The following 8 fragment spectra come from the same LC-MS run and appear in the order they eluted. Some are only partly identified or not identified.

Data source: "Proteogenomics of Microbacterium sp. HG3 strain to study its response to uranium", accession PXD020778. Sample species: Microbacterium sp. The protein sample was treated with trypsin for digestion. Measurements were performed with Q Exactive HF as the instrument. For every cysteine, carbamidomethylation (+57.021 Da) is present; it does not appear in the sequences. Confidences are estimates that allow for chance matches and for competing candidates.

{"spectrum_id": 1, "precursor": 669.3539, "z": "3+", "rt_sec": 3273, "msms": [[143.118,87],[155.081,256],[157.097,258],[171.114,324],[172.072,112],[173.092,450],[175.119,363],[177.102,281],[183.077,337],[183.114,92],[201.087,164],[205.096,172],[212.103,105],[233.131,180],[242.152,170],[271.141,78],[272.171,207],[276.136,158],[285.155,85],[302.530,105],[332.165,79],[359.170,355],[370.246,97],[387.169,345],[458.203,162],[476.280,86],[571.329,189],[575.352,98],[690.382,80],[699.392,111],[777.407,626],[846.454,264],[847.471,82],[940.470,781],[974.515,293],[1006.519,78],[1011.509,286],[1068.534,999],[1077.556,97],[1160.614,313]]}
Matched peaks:
571.329	y5
699.392	y6
846.454	y7
974.515	y8
1160.614	y10
201.087	b2
183.077	b2-H2O
387.169	b4-H2O
458.203	b5-H2O
173.092	a2
271.141	VGN internal
276.136	AGF internal
First choice: EAGFAVGNVSVQFQGNRPK selected as M+1 (0.85)
Bonds covered: 6 of 18
Neutral mass: 2005.040 Da (M+1 peak)
Residues the ladder does not order: E1-A2, G3-V9, S10-V11, G15-K19

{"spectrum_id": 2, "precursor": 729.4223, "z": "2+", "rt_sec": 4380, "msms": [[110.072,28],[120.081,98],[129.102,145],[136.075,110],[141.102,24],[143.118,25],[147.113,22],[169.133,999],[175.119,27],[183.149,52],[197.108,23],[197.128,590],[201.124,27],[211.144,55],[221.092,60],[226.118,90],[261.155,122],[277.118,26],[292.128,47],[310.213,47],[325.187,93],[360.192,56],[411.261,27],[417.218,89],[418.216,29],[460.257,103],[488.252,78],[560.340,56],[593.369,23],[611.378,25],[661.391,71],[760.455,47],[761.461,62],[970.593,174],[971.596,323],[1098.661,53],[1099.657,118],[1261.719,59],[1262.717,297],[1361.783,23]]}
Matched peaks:
147.113	y1
261.155	y2
560.340	y5
661.391	y6
760.455	y7
970.593	y9
1098.661	y11
1261.719	y12
197.128	b2
360.192	b3
417.218	b4
488.252	b5
129.102	y1-H2O
169.133	a2
460.257	a5
183.149	PI-CO internal
201.124	VT internal
211.144	PI internal
221.092	YG internal
226.118	GAP internal
292.128	YGA internal
310.213	PIV internal
411.261	PIVT internal
611.378	PIVTSL internal
136.075	Imm-Y
First choice: PVYGAPIVTSLVNK (0.99)
Bonds covered: 9 of 13
Source protein: 30S ribosomal protein S7 (rpsG, A0ACD4B4C4)
Neutral mass: 1456.830 Da
Residues the ladder does not order: P1-V2, P6-I7, S10-V12

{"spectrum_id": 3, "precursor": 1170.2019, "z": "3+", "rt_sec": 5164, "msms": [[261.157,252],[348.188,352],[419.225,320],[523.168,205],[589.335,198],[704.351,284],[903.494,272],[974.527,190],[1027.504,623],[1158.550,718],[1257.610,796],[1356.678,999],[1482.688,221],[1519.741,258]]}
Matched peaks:
261.157	y2
348.188	y3
419.225	y4
589.335	y6
704.351	y7
903.494	y9
974.527	y10
1482.688	y14
1027.504	b9
1158.550	b10
1257.610	b11
1356.678	b12
1519.741	b13
523.168	YDED internal
First choice: ELGELRDVDMVVYDEDFDYDDAAKDAVASNK selected as M+1 (0.90)
Bonds covered: 13 of 30
Neutral mass: 3507.584 Da (M+1 peak)
Residues the ladder does not order: E1-D9, D14-F17, D18-D21, A23-K24, A26-V27, N30-K31

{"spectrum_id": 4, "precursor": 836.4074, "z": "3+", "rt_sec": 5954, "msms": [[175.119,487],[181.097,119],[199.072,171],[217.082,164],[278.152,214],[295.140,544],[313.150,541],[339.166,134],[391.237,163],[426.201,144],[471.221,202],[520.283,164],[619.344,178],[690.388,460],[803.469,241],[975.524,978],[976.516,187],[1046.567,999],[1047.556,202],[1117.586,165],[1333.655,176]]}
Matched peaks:
278.152	y2
391.237	y3
520.283	y4
619.344	y5
690.388	y6
803.469	y7
975.524	y9
1046.567	y10
1117.586	y11
1333.655	y13
471.221	b5
339.166	b4-H2O
199.072	SE-H2O internal
217.082	SE internal
295.140	PTN-H2O internal
313.150	PTN internal
First choice: ASPTNPYSEAGVDTAAGDLAVELMK (0.90)
Bonds covered: 11 of 24
Source protein: Phosphoribosylformylglycinamidine cyclo-ligase (purM, A0AAJ6APH3)
Neutral mass: 2506.200 Da
Residues the ladder does not order: A1-N5, P6-V12, D13-T14, G17-D18, M24-K25

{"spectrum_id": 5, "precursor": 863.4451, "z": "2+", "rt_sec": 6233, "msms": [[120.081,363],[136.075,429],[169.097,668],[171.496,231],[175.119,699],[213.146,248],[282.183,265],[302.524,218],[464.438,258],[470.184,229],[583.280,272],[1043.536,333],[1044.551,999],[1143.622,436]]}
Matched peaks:
175.119	y1
1043.536	y9
470.184	b5
583.280	b6
282.183	PAL internal
First choice: DADPALVQQLADEIAR selected as M+1 (0.70)
Neutral mass: 1724.876 Da (M+1 peak)

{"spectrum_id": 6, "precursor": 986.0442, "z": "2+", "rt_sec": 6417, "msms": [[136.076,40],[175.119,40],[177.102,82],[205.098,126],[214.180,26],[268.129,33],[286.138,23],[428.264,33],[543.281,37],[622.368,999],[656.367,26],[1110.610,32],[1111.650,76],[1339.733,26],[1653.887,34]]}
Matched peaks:
175.119	y1
428.264	y4
622.368	y6
205.098	b2
177.102	a2
268.129	PST-H2O internal
286.138	PST internal
543.281	PSTGTV internal
First choice: GFLPSTGTVLLFDPPPGVR selected as M+1 (0.90)
Bonds covered: 4 of 18
Neutral mass: 1970.074 Da (M+1 peak)
Residues the ladder does not order: G1-F2, L3-D13, P16-V18

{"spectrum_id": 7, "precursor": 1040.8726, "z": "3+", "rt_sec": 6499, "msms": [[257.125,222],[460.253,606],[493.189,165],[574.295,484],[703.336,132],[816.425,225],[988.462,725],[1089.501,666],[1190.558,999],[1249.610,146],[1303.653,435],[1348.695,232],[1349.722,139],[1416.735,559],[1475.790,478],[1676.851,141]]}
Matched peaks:
460.253	y4
574.295	y5
703.336	y6
816.425	y7
988.462	y9
1089.501	y10
1190.558	y11
1303.653	y12
1416.735	y13
1249.610	b10
1348.695	b11
257.125	AGQ internal
First choice: YQESLRPFDIVAGQVLLTTGDLENPTSR selected as M+1 (0.90)
Bonds covered: 11 of 27
Neutral mass: 3119.596 Da (M+1 peak)
Residues the ladder does not order: Y1-I10, A12-V15, G20-D21, P25-R28

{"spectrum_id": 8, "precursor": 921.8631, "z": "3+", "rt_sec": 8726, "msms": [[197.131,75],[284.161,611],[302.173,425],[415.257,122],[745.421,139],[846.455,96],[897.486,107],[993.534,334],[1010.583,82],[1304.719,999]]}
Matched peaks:
302.173	b3
415.257	b4
1010.583	b10
284.161	b3-H2O
First choice: TSLIPVATQVAFTIPTIFTGAILTER selected as M+3 (0.60)
Neutral mass: 2762.567 Da (M+3 peak)